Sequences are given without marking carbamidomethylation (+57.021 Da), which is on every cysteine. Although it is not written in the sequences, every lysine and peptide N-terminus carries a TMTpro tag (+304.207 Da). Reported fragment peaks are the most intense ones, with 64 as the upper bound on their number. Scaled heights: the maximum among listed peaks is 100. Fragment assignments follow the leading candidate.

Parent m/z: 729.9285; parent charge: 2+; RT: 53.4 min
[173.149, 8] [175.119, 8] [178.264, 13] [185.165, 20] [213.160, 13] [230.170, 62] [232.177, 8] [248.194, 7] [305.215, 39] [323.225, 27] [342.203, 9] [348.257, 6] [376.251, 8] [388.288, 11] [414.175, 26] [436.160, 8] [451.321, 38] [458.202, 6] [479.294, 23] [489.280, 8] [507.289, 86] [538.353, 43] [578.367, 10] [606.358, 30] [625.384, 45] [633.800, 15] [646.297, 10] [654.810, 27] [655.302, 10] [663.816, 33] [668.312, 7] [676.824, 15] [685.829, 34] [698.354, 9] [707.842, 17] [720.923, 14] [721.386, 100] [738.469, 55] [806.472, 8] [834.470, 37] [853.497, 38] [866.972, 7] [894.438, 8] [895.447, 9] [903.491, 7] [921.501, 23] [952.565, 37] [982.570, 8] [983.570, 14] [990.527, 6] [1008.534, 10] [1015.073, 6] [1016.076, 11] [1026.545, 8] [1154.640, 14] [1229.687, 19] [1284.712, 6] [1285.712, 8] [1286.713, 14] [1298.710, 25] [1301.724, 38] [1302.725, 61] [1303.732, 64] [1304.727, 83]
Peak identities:
  451.321 y(1) +K
  538.353 y(2) +S
  625.384 y(3) +S
  738.469 y(4) +L
  853.497 y(5) +D
  952.565 y(6) +V
  507.289 b(1) +W[+15.9949]
  606.358 b(2) +V
  721.386 b(3) +D
  834.470 b(4) +L
  921.501 b(5) +S
  1008.534 b(6) +S
  903.491 b(5)-H2O
  990.527 b(6)-H2O
  479.294 a(1)
  578.367 a(2)
  806.472 a(4)
  720.923 precursor-H2O++
  305.215 tag ion
Leading candidate: W[+15.9949]VDLSSK (90%)
Elemental formula: C54[13C]14H109N11[15N]4O19; Precursor error: +3.4 ppm; Cleavages seen: 6 of 6; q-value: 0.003; Protein: Myosin-binding protein C, cardiac-type (Mybpc3, O70468); Residues: 194-200; Order taken from the database: none

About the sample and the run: The sample is from Mus musculus. Sample conditions: material: heart. Protease used: trypsin. Measured on Orbitrap Fusion Lumos (HCD).